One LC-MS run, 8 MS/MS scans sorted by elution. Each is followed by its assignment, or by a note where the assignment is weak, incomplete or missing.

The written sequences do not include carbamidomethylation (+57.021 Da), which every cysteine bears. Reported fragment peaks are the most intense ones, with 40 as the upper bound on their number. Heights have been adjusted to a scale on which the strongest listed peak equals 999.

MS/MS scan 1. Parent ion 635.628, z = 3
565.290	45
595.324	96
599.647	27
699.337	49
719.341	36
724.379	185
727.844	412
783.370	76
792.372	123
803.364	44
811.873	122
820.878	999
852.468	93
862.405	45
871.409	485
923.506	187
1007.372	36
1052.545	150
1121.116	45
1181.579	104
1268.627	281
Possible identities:
1. YTGEGESEEAKE(me)GMFVK (prob. 0.40)
2. YTGEGESEEAKEGMFVK(me) (prob. 0.35)
3. YTGEGESEEAK(me)EGMFVK (prob. 0.05)
Observed mass: 1903.862 Da
Annotated peaks (top candidate):
565.290	45	n/a
595.324	96	n/a
599.647	27	n/a
699.337	49	y12^2
719.341	36	y13-17^2
724.379	185	y6
727.844	412	y13^2
783.370	76	y14-18^2
792.372	123	y14^2
803.364	44	n/a
811.873	122	y15-18^2
820.878	999	y15^2
852.468	93	y7
862.405	45	y16-18^2
871.409	485	y16^2
923.506	187	y8
1007.372	36	n/a
1052.545	150	y9
1121.116	45	n/a
1181.579	104	y10
1268.627	281	y11

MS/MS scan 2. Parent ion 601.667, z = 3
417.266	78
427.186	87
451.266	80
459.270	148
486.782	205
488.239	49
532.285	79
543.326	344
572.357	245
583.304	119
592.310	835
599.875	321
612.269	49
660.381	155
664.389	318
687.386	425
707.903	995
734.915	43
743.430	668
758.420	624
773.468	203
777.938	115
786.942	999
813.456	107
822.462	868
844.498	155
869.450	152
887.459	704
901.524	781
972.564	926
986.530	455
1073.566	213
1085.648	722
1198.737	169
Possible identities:
1. GTASASEILAGALKDNKR at M+1 (prob. 0.99)
Observed mass: 1801.979 Da (M+1 peak)
Annotated peaks:
417.266	78	n/a
427.186	87	n/a
451.266	80	y8^2
459.270	148	n/a
486.782	205	y9^2
488.239	49	n/a
532.285	79	y4
543.326	344	y10^2
572.357	245	n/a
583.304	119	n/a
592.310	835	n/a
599.875	321	y11^2
612.269	49	n/a
660.381	155	y5
664.389	318	y12^2
687.386	425	n/a
707.903	995	y13^2
734.915	43	y14-17^2
743.430	668	y14^2
758.420	624	n/a
773.468	203	y6
777.938	115	y15-18^2
786.942	999	y15^2
813.456	107	y16-18^2
822.462	868	y16^2
844.498	155	y7
869.450	152	n/a
887.459	704	n/a
901.524	781	y8
972.564	926	y9
986.530	455	n/a
1073.566	213	n/a
1085.648	722	y10
1198.737	169	y11

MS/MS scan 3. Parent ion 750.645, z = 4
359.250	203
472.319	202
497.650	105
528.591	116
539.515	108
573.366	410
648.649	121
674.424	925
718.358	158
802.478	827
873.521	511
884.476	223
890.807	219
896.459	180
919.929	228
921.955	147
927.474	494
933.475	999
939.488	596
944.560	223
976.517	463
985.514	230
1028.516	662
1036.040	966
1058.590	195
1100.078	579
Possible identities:
1. ALQNTCLKTW(ox)GGRPENVNAAQTTLLAR (prob. 0.75)
Observed mass: 2998.551 Da
Annotated peaks:
359.250	203	n/a
472.319	202	y4
497.650	105	n/a
528.591	116	n/a
539.515	108	n/a
573.366	410	y5
648.649	121	n/a
674.424	925	y6
718.358	158	n/a
802.478	827	y7
873.521	511	y8
884.476	223	y17^2
890.807	219	n/a
896.459	180	y24^3
919.929	228	n/a
921.955	147	b16^2
927.474	494	n/a
933.475	999	n/a
939.488	596	n/a
944.560	223	y9
976.517	463	y18-18^2
985.514	230	y18^2
1028.516	662	b18^2
1036.040	966	y19^2
1058.590	195	y10
1100.078	579	y20^2

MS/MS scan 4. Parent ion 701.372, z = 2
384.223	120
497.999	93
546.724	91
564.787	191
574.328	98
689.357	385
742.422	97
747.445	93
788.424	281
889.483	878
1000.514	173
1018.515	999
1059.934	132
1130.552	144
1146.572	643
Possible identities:
1. AAIQETVS(fo)ATLNR (prob. 0.85)
Observed mass: 1400.729 Da
Annotated peaks:
384.223	120	b4
497.999	93	n/a
546.724	91	n/a
564.787	191	y10-18^2
574.328	98	y5
689.357	385	y6
742.422	97	n/a
747.445	93	n/a
788.424	281	y7
889.483	878	n/a
1000.514	173	n/a
1018.515	999	y9
1059.934	132	n/a
1130.552	144	n/a
1146.572	643	y10

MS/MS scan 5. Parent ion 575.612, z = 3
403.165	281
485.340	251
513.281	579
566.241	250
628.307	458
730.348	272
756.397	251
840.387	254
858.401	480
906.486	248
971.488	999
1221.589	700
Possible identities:
1. VADAFSYLETN(deam)HATGK (prob. 0.90)
Observed mass: 1723.814 Da
Annotated peaks:
403.165	281	n/a
485.340	251	n/a
513.281	579	y5
566.241	250	n/a
628.307	458	y6
730.348	272	n/a
756.397	251	n/a
840.387	254	y8-18
858.401	480	y8
906.486	248	n/a
971.488	999	y9
1221.589	700	y11

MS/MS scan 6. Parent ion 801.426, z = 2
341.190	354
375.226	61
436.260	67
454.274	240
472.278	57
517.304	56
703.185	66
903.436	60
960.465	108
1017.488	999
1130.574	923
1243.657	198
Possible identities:
1. GVTTIIGGGDS(fo)VAAVEK (prob. 0.35)
Observed mass: 1600.837 Da
Annotated peaks:
341.190	354	n/a
375.226	61	y3
436.260	67	n/a
454.274	240	n/a
472.278	57	b5
517.304	56	y5
703.185	66	n/a
903.436	60	y9
960.465	108	y10
1017.488	999	y11
1130.574	923	y12
1243.657	198	y13

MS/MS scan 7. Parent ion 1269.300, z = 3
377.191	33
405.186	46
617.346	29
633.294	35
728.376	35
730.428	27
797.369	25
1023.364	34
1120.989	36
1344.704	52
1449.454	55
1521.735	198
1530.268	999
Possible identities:
1. M(ox)TGVVEIPEGNGSGVVWDGQGYIVTNYHVIGNALSR at M+1 (prob. 0.60)
Observed mass: 3804.878 Da (M+1 peak)
Annotated peaks:
377.191	33	a4
405.186	46	b4
617.346	29	y6
633.294	35	b6
728.376	35	b7-18
730.428	27	y7
797.369	25	n/a
1023.364	34	n/a
1120.989	36	n/a
1344.704	52	y12
1449.454	55	n/a
1521.735	198	y29-17^2
1530.268	999	y29^2

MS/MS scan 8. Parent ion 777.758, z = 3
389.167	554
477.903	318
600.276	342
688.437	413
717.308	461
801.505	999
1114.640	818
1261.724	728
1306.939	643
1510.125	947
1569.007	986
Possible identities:
1. SSVDLPESVGVFGQQIS(fo)LSLLK (prob. 0.20)
2. SSVDLPESVGVFGQQISLS(fo)LLK (prob. 0.20)
Observed mass: 2330.252 Da
Annotated peaks (top candidate):
389.167	554	b4
477.903	318	n/a
600.276	342	n/a
688.437	413	y6
717.308	461	n/a
801.505	999	y7
1114.640	818	y10
1261.724	728	y11
1306.939	643	n/a
1510.125	947	n/a
1569.007	986	n/a

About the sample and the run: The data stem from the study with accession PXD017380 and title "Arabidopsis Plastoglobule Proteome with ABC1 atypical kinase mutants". The sample is from Arabidopsis thaliana. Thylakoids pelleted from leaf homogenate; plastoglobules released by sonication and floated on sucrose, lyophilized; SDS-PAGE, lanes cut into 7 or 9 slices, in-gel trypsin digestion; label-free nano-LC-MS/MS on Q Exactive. Conditions of this sample: strain: Col-0; time: 2.5 weeks growth; medium: soil, 16 hour photoperiod. The proteins had been digested by trypsin. These spectra were measured on Q Exactive.